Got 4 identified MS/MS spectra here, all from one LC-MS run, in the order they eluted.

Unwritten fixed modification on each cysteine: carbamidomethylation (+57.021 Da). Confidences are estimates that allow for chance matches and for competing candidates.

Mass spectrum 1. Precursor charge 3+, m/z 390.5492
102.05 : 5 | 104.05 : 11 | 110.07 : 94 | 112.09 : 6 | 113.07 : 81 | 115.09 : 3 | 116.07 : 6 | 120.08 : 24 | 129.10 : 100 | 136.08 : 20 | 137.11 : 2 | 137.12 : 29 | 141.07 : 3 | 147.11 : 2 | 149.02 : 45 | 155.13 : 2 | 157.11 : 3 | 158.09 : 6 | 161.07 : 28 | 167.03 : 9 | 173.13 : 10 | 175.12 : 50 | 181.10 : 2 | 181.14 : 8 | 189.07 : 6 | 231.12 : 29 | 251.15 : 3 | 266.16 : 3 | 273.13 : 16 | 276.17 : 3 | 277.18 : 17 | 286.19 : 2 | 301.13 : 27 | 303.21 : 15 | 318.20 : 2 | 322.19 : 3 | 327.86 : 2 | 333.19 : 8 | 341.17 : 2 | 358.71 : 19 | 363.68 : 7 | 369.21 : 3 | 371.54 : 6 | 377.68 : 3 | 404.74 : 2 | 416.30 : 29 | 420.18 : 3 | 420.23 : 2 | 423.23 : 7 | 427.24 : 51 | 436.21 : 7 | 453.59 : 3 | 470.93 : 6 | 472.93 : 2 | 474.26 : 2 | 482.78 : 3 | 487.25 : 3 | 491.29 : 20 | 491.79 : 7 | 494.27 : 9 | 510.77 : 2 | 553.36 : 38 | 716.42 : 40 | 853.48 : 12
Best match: GMKHYHLKR
Confidence: secure, 99%
Matched intensity: 55%
Bond coverage: 8 of 8
Marked peaks: 175.12 [y1], 303.21 [y2], 416.30 [y3], 553.36 [y4], 277.18 [y4^2+], 716.42 [y5], 358.71 [y5^2+], 853.48 [y6], 427.24 [y6^2+], 491.29 [y7^2+], 327.86 [y7^3+], 371.54 [y8^3+], 189.07 [b2], 377.68 [b6^2+], 157.11 [y1-18], 158.09 [y1-17], 286.19 [y2-17], 436.21 [b4-18], 161.07 [a2], 251.15 [int(HL)], 266.16 [int(KH)], 273.13 [int(HY-28)], 301.13 [int(HY)], 104.05 [immonium M], 110.07 [immonium H], 112.09 [immonium R-17], 136.08 [immonium Y]

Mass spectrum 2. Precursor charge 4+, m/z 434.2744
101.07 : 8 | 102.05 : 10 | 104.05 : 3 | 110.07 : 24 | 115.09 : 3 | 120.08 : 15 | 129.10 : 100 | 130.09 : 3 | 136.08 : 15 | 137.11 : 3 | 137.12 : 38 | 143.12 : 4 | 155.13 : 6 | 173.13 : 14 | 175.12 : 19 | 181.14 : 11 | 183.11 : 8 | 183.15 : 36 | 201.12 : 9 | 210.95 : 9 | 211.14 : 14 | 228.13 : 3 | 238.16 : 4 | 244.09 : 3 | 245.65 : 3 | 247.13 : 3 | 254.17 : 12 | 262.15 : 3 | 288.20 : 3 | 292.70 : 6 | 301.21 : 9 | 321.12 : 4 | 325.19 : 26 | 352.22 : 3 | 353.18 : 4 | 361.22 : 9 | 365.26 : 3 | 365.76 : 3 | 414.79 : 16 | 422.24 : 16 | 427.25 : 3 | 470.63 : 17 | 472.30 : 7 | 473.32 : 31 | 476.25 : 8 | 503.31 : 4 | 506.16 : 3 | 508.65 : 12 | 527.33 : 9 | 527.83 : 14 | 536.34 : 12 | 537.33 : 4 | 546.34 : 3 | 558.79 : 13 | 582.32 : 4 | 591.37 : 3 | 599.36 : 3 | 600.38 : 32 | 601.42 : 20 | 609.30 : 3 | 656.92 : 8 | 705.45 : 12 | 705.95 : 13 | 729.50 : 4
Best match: PLNPIKQDVKKGKLR
Confidence: secure, 99%
Matched intensity: 49%
Bond coverage: 13 of 14
Marked peaks: 175.12 [y1], 288.20 [y2], 473.32 [y4], 601.42 [y5], 301.21 [y5^2+], 365.26 [y6^2+], 414.79 [y7^2+], 472.30 [y8^2+], 536.34 [y9^2+], 600.38 [y10^2+], 656.92 [y11^2+], 705.45 [y12^2+], 470.63 [y12^3+], 508.65 [y13^3+], 546.34 [y14^3+], 211.14 [b2], 325.19 [b3], 422.24 [b4], 292.70 [y5-17^2+], 527.33 [y9-18^2+], 527.83 [y9-17^2+], 591.37 [y10-18^2+], 183.15 [a2], 228.13 [int(LN)], 244.09 [int(QD)], 582.32 [int(PIKQD)], 101.07 [immonium Q], 705.95 [y12^2+ isotope]

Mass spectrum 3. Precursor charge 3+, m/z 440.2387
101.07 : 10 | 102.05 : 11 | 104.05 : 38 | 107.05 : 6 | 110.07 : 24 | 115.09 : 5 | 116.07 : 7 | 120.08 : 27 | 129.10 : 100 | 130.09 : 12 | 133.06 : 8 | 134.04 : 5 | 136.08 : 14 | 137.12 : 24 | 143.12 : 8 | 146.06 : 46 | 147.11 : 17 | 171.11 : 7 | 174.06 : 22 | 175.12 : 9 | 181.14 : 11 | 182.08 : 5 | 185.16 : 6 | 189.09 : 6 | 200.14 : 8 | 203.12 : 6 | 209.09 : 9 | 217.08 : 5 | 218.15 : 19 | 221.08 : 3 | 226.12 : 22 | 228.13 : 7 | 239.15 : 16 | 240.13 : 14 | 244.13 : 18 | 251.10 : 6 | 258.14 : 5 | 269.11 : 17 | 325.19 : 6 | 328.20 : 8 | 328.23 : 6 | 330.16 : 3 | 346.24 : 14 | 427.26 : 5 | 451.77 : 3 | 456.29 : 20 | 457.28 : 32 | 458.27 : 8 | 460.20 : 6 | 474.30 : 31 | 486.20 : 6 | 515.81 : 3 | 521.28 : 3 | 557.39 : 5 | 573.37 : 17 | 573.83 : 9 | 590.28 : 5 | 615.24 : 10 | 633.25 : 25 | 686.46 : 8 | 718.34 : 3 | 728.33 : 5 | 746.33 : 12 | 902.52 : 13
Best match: [+42.0106]-MDKSELVQKAK
Confidence: secure, 99%
Matched intensity: 66%
Bond coverage: 9 of 10
Marked peaks: 147.11 [y1], 218.15 [y2], 346.24 [y3], 474.30 [y4], 573.37 [y5], 686.46 [y6], 902.52 [y8], 451.77 [y8^2+], 515.81 [y9^2+], 174.06 [b1], 209.09 [b3^2+], 633.25 [b5], 746.33 [b6], 129.10 [y1-18], 130.09 [y1-17], 200.14 [y2-18], 328.23 [y3-18], 456.29 [y4-18], 457.28 [y4-17], 486.20 [b4-18], 615.24 [b5-18], 728.33 [b6-18], 146.06 [a1], 718.34 [a6], 189.09 [int(SE-28)], 217.08 [int(SE)], 228.13 [int(VQ)], 244.13 [int(DK)], 328.20 [int(QKA)], 330.16 [int(SEL)], 427.26 [int(VQKA)], 460.20 [int(DKSE)], 101.07 [immonium Q], 102.05 [immonium E], 104.05 [immonium M]

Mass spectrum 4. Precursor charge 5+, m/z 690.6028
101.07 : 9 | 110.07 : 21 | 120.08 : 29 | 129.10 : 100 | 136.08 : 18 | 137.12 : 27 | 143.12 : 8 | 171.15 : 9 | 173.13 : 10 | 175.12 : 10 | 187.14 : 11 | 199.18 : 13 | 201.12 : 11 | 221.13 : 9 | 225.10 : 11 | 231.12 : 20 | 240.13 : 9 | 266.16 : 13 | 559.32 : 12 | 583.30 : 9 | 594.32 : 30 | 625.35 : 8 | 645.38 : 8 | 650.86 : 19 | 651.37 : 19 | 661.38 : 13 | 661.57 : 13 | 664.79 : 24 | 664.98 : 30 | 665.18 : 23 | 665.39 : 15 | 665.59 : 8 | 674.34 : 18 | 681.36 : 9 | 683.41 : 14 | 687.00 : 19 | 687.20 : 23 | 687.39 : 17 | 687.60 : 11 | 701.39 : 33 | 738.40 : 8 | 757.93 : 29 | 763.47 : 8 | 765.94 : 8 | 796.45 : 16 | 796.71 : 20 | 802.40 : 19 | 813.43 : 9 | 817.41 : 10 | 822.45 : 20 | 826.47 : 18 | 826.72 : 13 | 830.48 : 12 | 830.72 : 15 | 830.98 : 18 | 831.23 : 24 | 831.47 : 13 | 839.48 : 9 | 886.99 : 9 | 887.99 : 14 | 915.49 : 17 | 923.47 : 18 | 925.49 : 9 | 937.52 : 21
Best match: KHTLSKKELKELIQKELTIGSKLQDAEIAR at M+1
Confidence: probable, 90%
Matched intensity: 31%
Bond coverage: 11 of 29
Marked peaks: 175.12 [y1], 559.32 [y5], 674.34 [y6], 802.40 [y7], 915.49 [y8], 594.32 [y11^2+], 650.86 [y12^2+], 701.39 [y13^2+], 757.93 [y14^2+], 822.45 [y15^2+], 266.16 [b2], 645.38 [b16^3+], 813.43 [y15-18^2+], 687.00 [prec-17^5+], 101.07 [immonium Q], 110.07 [immonium H], 651.37 [y12^2+ isotope], 687.20 [prec-17^5+ isotope]

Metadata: Sample: Homo sapiens. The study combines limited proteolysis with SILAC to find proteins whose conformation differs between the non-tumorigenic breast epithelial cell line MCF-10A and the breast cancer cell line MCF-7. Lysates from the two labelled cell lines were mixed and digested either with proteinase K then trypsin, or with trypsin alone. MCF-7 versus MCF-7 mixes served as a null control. Conditions of this sample: material: cell lysate; method: SILAC, Q Exactive; silac pair: MCF-10A vs MCF-7. Fragmentation type: HCD.